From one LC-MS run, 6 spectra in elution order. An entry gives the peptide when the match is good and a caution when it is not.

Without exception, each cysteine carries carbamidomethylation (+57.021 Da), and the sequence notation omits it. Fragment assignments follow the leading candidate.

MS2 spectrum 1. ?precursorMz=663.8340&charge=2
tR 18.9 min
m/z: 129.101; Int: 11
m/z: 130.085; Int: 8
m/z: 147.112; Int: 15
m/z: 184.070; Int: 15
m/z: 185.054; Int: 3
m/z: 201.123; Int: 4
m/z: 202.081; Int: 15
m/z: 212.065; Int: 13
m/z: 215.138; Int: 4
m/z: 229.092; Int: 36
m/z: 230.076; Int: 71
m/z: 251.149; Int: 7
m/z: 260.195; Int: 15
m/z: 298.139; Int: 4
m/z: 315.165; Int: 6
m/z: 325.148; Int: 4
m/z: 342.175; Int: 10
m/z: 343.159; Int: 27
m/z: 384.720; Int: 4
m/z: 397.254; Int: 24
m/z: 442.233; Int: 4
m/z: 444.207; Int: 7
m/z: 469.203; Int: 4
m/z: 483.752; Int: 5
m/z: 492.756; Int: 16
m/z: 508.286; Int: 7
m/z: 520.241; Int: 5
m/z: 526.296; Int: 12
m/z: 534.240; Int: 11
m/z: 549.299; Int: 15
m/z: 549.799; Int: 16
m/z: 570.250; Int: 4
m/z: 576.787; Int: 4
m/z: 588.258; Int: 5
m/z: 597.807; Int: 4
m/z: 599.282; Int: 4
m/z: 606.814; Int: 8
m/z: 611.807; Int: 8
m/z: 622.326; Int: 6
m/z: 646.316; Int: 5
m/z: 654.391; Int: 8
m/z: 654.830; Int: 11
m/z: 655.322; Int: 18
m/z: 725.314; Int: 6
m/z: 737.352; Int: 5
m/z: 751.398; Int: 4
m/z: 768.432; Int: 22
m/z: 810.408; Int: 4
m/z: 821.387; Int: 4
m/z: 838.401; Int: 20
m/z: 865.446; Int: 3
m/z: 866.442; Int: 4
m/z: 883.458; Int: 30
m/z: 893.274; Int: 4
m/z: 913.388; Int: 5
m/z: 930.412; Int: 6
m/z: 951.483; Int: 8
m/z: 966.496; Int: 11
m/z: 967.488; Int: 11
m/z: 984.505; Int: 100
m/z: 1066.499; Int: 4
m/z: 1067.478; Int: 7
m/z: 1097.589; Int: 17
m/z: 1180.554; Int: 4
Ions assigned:
- y1 +K, 147.112
- y2 +L, 260.195
- y3 +H, 397.254
- y4 +E, 526.296
- y5 +K, 654.391
- y6 +N, 768.432
- y6^2, 384.720
- y7 +D, 883.458
- y7^2, 442.233
- y8 +T, 984.505
- y8^2, 492.756
- y9 +I, 1097.589
- y9^2, 549.299
- y10^2 +N[Deamidated], 606.814
- b2 +NN[Deamidated], 230.076
- b3 +I, 343.159
- b4 +T, 444.207
- b8, 930.412
- b9 +H, 1067.478
- b9^2, 534.240
- b10 +L, 1180.554
- y1-H2O, 129.101
- y1-NH3, 130.085
- y4-H2O, 508.286
- y7-H2O, 865.446
- y8-H2O, 966.496
- y8-NH3, 967.488
- y8-H2O^2, 483.752
- y10-H2O^2, 597.807
- b2-H2O, 212.065
- b3-H2O, 325.148
- b8-NH3, 913.388
- a2, 202.081
- a3, 315.165
- prec-H2O^2, 654.830
- prec-NH3^2, 655.322
- int IT, 215.138
- int HL, 251.149
- y9^2 iso1, 549.799
Likeliest peptide: NN[Deamidated]ITDNKEHLK
Match probability: 0.80
Lower-ranked matches: N[Deamidated]NITDNKEHLK (0.20)
Positional isomers that this scan does not fully resolve.

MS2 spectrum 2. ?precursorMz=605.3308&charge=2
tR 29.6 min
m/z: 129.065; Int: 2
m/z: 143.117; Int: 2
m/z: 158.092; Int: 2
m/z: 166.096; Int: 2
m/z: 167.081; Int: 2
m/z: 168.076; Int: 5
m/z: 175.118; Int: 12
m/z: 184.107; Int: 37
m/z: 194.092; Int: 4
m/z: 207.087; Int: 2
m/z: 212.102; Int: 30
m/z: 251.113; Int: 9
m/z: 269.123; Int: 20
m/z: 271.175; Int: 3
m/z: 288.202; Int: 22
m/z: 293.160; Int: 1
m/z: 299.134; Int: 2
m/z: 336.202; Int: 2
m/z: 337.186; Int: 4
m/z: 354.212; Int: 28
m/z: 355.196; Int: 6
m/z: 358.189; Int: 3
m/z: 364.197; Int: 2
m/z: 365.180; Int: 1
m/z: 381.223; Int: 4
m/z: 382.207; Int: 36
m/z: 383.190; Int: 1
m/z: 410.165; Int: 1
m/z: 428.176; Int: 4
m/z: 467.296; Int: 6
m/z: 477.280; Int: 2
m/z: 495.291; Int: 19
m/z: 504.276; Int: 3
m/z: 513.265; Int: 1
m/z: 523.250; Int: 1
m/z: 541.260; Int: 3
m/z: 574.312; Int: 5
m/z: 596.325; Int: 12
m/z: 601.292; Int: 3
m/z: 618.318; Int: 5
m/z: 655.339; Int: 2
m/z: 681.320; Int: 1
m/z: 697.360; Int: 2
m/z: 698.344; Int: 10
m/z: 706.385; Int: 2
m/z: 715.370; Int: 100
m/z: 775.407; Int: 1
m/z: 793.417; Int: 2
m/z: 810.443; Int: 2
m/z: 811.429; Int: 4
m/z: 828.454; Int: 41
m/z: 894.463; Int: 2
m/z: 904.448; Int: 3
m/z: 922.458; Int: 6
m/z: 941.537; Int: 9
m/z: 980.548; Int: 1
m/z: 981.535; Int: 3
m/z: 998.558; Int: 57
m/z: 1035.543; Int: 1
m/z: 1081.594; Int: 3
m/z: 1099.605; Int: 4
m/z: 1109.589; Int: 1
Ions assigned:
- y1 +R, 175.118
- y2 +L, 288.202
- y4 +SE, 504.276
- y5 +N, 618.318
- y6 +P, 715.370
- y6^2, 358.189
- y7 +L, 828.454
- y8 +I, 941.537
- y9 +G, 998.558
- y10 +T[Dehydrated], 1081.594
- b2 +QT[Dehydrated], 212.102
- b3 +G, 269.123
- b4 +I, 382.207
- b5 +L, 495.291
- b7 +PN, 706.385
- b8 +S, 793.417
- b9 +E, 922.458
- b10 +L, 1035.543
- y1-NH3, 158.092
- y2-NH3, 271.175
- y5-NH3, 601.292
- y6-H2O, 697.360
- y6-NH3, 698.344
- y7-H2O, 810.443
- y7-NH3, 811.429
- y9-H2O, 980.548
- y9-NH3, 981.535
- b2-H2O, 194.092
- b3-H2O, 251.113
- b4-H2O, 364.197
- b4-NH3, 365.180
- b5-H2O, 477.280
- b8-H2O, 775.407
- b9-H2O, 904.448
- a2, 184.107
- a4, 354.212
- a5, 467.296
- a9, 894.463
- prec-H2O^2, 596.325
- int PNS, 299.134
- int PNSE, 428.176
- int PNSEL, 541.260
Likeliest peptide: QT[Dehydrated]GILPNSELR
Match probability: 0.85
Lower-ranked matches: other (0.15)
Calculated monoisotopic mass: 1208.6513 Da | Cleavages seen: 10 of 10

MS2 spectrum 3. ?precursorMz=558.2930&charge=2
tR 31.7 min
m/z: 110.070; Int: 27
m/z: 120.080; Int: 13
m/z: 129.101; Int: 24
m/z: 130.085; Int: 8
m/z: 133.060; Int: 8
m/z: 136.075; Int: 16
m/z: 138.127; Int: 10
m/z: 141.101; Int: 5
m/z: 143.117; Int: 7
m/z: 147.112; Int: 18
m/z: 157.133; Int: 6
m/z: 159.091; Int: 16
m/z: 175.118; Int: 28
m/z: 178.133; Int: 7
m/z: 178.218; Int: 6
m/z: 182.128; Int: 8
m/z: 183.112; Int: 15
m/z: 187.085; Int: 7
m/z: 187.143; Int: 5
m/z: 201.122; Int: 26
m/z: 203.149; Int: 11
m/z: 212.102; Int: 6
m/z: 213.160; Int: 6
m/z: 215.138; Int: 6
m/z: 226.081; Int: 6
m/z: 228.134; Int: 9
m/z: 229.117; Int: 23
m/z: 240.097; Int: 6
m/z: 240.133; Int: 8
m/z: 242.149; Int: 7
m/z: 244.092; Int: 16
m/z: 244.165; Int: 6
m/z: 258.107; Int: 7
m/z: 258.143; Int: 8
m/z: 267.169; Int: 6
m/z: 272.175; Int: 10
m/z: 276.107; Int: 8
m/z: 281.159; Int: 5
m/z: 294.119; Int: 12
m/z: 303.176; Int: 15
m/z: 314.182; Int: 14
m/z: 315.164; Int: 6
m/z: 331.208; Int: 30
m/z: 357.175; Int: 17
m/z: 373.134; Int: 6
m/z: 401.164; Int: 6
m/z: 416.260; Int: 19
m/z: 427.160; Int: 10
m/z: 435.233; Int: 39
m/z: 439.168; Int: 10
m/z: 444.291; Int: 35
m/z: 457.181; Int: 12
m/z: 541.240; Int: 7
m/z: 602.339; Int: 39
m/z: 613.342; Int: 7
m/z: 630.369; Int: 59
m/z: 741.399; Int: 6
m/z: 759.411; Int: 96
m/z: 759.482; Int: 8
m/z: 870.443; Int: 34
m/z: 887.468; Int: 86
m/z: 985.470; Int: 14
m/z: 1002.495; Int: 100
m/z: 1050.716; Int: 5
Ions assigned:
- y1 +R[Dimethyl], 203.149
- y2 +Q, 331.208
- y3 +I, 444.291
- y4 +W, 630.369
- y5 +E, 759.411
- y6 +Q, 887.468
- y7 +D, 1002.495
- b2 +ID, 229.117
- b3 +Q, 357.175
- y2-NH3, 314.182
- y4-NH3, 613.342
- y5-H2O, 741.399
- y6-NH3, 870.443
- y6-H2O^2, 435.233
- y7-NH3, 985.470
- a2, 201.122
- int QE-H2O, 240.097
- int IQ, 242.149
- int DQ, 244.092
- int QE, 258.107
- int DQE, 373.134
- imm W, 159.091
Likeliest peptide: IDQEWIQR[Dimethyl]
Match probability: 0.80
Lower-ranked matches: other (0.20)

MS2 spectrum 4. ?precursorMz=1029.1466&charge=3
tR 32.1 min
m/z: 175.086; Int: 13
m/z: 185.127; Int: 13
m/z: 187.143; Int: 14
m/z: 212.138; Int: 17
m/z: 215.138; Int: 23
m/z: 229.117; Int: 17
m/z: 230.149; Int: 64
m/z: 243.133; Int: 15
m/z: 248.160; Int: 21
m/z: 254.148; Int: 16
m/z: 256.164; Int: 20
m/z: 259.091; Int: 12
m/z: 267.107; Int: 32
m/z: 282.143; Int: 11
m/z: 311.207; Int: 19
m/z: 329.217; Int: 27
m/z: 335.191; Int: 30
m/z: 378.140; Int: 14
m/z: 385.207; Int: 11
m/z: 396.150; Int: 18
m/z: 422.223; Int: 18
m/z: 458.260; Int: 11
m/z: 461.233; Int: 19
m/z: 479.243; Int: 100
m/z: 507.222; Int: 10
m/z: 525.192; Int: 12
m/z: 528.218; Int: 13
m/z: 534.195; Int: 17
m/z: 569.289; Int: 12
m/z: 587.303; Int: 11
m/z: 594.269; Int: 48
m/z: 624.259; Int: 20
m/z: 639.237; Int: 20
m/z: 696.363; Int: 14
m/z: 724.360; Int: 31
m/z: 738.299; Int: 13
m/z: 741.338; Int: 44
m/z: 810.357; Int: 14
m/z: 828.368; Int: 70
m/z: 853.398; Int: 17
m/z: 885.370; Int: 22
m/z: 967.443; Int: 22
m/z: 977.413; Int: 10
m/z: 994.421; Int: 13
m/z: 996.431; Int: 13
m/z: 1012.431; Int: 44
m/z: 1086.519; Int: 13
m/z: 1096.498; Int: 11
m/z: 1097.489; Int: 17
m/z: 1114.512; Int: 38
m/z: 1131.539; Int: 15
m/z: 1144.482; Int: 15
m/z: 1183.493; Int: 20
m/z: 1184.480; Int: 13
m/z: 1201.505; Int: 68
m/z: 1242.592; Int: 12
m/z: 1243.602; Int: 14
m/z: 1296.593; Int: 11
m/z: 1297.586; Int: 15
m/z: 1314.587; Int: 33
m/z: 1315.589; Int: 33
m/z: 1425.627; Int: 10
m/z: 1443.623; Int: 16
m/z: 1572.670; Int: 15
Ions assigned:
- y2 +TK, 248.160
- y3 +S, 335.191
- y4 +S, 422.223
- y5 +G, 479.243
- y6 +D, 594.269
- y7 +F, 741.338
- y8 +S, 828.368
- y10 +NW[Oxidation], 1144.482
- y11 +G, 1201.505
- y12 +L, 1314.587
- y13 +E, 1443.623
- y14 +E, 1572.670
- b2 +TK, 230.149
- b3 +V, 329.217
- b4 +E, 458.260
- b5 +E, 587.303
- b6 +H, 724.360
- b7 +E, 853.398
- b8 +N, 967.443
- b9 +F, 1114.512
- b10 +K, 1242.592
- y5-H2O, 461.233
- y8-H2O, 810.357
- y9-H2O, 1012.431
- y11-H2O, 1183.493
- y11-NH3, 1184.480
- y13-H2O, 1425.627
- b2-H2O, 212.138
- b3-H2O, 311.207
- b5-H2O, 569.289
- b9-H2O, 1096.498
- b9-NH3, 1097.489
- a6, 696.363
- a9, 1086.519
- int TL-CO, 187.143
- int TL, 215.138
- int VE, 229.117
- int LE, 243.133
- int EE, 259.091
- int EH, 267.107
- int EEH-H2O, 378.140
- int EEH, 396.150
- int EEHE, 525.192
- int HENF, 528.218
- b10 iso1, 1243.602
- y12 iso1, 1315.589
Likeliest peptide: TKVEEHENFKGTLEELGNW[Oxidation]SFDGSSTK
Match probability: 0.75
Lower-ranked matches: other (0.25)

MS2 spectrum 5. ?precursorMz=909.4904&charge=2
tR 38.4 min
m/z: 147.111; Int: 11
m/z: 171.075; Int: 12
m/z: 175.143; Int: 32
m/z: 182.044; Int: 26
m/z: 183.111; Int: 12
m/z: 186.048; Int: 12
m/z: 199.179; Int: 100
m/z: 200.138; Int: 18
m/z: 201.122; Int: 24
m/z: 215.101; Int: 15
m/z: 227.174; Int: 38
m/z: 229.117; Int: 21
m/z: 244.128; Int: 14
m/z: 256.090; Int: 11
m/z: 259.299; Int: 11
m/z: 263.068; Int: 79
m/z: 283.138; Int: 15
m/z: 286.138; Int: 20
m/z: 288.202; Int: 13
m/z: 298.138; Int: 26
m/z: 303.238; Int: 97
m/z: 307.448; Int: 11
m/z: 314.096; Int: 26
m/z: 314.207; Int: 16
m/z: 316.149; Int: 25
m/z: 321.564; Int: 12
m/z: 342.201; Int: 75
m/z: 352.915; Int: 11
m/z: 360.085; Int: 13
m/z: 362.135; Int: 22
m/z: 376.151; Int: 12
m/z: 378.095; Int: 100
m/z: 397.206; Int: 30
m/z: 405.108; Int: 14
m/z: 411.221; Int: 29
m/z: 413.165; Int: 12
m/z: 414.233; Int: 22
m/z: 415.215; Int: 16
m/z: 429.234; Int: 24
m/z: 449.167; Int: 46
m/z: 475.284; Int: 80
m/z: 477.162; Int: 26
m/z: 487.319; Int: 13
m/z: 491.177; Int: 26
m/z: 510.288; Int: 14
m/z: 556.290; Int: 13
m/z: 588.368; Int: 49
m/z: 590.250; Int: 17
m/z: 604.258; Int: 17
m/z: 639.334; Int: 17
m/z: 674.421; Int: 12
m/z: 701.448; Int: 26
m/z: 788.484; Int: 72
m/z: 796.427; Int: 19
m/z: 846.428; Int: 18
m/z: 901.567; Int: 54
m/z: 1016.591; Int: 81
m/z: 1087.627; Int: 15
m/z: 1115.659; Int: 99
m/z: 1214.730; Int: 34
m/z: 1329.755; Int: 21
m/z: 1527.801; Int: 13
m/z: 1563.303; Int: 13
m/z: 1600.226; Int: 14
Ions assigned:
- y1 +K, 147.111
- y2 +K[Dimethyl], 303.238
- y4 +GD, 475.284
- y5 +I, 588.368
- y6 +I, 701.448
- y7 +S, 788.484
- y8 +I, 901.567
- y9 +D, 1016.591
- y10 +V, 1115.659
- y11 +V, 1214.730
- y12 +D, 1329.755
- b2 +LL, 227.174
- b3 +D, 342.201
- b5 +M[Oxidation]D, 604.258
- b6-CH4SO, 639.334
- a2, 199.179
- a3, 314.207
- int IS-H2O, 183.111
- int IS, 201.122
- int DV, 215.101
- int LD, 229.117
- int DM[Oxidation], 263.068
- int IGD, 286.138
- int DIS-H2O, 298.138
- int DIS, 316.149
- int M[Oxidation]DV, 362.135
- int LDM[Oxidation], 376.151
- int DM[Oxidation]D, 378.095
- int VDIS, 415.215
- int DISI, 429.234
- int DM[Oxidation]DV, 477.162
- int LDM[Oxidation]D, 491.177
Likeliest peptide: LLDM[Oxidation]DVVDISIIGDK[Dimethyl]K
Match probability: 0.80
Lower-ranked matches: LLDM[Oxidation]DVVDISIIGDKK[Dimethyl] (0.10)
Positional isomers that this scan does not fully resolve.

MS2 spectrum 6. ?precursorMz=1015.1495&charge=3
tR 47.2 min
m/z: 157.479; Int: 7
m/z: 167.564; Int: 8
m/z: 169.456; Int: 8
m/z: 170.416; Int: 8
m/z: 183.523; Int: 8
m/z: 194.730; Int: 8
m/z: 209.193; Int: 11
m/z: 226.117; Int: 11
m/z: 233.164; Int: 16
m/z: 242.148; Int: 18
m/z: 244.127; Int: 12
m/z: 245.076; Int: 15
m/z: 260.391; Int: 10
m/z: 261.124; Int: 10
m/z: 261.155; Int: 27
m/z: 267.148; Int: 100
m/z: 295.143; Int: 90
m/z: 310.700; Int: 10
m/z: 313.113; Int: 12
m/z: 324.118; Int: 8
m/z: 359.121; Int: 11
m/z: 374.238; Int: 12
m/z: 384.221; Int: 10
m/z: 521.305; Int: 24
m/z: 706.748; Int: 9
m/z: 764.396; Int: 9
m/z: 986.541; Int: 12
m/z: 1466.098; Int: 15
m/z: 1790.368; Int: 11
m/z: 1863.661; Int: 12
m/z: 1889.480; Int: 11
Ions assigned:
- y2 +NK, 261.155
- y3 +L, 374.238
- y4 +F, 521.305
- y6 +DQ, 764.396
- b2 +FF, 295.143
- y2-NH3, 244.127
- a2, 267.148
- int LQ, 242.148
- int DE, 245.076
- int LM[Oxidation], 261.124
- int DDQ, 359.121
Likeliest peptide: FFLQSDIDEFKQYELM[Oxidation]LDDQFLNK isolated at M+1
Match probability: 0.60
Lower-ranked matches: other (0.40)

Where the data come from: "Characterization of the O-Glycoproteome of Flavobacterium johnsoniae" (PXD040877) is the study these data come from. Species of origin: Flavobacterium johnsoniae UW101. Cells fractionated into membrane, soluble and culture fluid; SDS-PAGE, 12 gel bands excised, in-gel trypsin digestion; label-free LC-MS/MS on Orbitrap Fusion Lumos. Sample details: strain: UW101; material: soluble fraction; extract: SDS-PAGE gel bands, trypsin digest. The proteins underwent trypsin digestion. Recorded on Orbitrap Fusion Lumos.